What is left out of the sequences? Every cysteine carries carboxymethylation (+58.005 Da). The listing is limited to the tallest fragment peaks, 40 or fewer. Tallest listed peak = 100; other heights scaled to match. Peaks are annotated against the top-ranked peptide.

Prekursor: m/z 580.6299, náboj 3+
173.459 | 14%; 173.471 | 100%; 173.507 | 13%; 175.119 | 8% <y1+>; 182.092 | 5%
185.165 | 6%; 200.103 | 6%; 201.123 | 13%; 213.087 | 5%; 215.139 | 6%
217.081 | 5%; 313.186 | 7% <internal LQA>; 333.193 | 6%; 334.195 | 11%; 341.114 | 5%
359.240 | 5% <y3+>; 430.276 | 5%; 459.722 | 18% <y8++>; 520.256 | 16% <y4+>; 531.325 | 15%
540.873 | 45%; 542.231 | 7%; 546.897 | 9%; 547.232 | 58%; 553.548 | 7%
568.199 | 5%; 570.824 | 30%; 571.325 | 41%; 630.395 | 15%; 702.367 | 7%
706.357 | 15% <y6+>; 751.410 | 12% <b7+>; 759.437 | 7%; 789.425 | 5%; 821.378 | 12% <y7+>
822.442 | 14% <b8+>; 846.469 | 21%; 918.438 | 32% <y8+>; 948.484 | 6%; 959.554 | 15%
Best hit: TSLHLQAAPDSVCALR (90%)
Mods: only the fixed ones | Calculated mass: 1738.8672 Da | Precursor error: +0.4 ppm | Matched intensity: 22% | Measured neutral mass: 1738.868 Da | Stretches of unproven order: T1-A7, S11-V12, A14-L15

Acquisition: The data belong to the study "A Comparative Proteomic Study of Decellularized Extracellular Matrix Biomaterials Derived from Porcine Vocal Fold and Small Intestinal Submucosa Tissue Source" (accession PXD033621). Derived from Sus scrofa. Experimental condition: material: vocal fold; treatment: native (not decellularized). Proteolytic enzyme: trypsin. Acquisition was done on Orbitrap Fusion.